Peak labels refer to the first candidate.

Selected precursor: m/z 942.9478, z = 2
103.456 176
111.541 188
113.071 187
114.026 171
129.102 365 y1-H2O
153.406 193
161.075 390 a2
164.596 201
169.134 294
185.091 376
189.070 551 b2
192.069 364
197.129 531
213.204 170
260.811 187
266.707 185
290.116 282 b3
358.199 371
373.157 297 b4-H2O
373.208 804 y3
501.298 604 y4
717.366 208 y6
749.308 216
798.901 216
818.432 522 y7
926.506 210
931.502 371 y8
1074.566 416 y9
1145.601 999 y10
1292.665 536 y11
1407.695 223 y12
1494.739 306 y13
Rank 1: GMTTSDFAE(+14.02)ITTDKPEK
Estimated confidence: 0.90
Explained intensity: 62%
Backbone bonds with an ion: 12 of 16
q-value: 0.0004
Protein match: Large ribosomal subunit protein uL2 (rplB, P42919)
Protein positions: 15-31
Residues the ladder does not order: G1-M2, T12-D13, P15-K17

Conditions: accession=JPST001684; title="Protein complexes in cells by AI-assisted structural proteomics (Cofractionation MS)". Sample source (organism): Bacillus subtilis subsp. subtilis str. 168. Sample details: strain: 168. Protein digestion was performed with trypsin. Instrument | Q Exactive.